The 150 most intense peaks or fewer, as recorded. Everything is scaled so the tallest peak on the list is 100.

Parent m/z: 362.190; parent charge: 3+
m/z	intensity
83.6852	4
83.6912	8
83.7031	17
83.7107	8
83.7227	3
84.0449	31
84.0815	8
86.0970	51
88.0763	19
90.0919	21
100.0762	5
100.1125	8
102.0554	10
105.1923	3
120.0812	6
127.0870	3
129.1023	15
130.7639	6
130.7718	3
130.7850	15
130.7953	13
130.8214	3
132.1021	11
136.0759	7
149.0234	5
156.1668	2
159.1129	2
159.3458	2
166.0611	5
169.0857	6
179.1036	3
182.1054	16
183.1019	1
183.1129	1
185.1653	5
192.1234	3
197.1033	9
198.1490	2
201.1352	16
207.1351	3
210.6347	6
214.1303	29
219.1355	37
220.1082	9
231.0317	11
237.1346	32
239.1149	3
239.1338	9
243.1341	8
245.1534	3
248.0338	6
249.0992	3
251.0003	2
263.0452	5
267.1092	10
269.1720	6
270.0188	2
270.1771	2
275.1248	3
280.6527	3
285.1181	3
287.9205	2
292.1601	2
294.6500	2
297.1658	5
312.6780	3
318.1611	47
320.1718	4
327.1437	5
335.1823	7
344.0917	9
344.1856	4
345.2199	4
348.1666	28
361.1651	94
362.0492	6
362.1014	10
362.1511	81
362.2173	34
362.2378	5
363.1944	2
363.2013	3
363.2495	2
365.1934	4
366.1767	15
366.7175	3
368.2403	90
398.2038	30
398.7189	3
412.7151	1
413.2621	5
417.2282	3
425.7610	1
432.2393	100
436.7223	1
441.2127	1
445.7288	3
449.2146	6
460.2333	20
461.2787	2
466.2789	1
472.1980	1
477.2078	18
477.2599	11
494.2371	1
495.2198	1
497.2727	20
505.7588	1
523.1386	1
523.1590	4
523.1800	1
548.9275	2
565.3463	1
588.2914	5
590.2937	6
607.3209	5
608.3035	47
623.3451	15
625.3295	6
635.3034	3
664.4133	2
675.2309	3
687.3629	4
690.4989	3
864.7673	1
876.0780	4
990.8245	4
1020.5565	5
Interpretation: GRM[Oxidation]VQVHEL 99%
Formula: C45H77N15O14S; Monoisotopic mass: 1083.5495 Da; Matched intensity: 33%; Bond coverage: 6 of 8; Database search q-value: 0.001; Neutral mass: 1083.548 Da
Fragment ions: 432.2393 a4, 86.0970 Imm-L/I, 608.3035 y5-NH3, 84.0449 Imm-E-H2O, 398.2038 y3, 214.1303 b2, 348.1666 internal VHE-H2O, 497.2727 y4, 460.2333 b4, 366.1767 internal VHE, 132.1021 y1, 102.0554 Imm-E, 197.1033 b2-NH3, 243.1341 y2-H2O, 335.1823 b6-H2O 2+, 625.3295 y5, 607.3209 y5-H2O, 297.1658 b3-CH4SO, 588.2914 b5, 687.3629 b6, 344.1856 b6 2+, 365.1934 internal QVH, 294.6500 b5 2+, 412.7151 b7 2+, 494.2371 internal QVHE, 505.7588 y8-NH3 2+

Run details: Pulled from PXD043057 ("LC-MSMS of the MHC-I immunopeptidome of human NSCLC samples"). Sample from Homo sapiens. Recorded for this sample: material: lung tumor tissue; clinical group: non-small cell lung carcinoma; extract: MHC class I immunoprecipitation (W6/32), eluted peptides. Note that the peptides were measured with no protease digestion. Instrument for these spectra: orbitrap.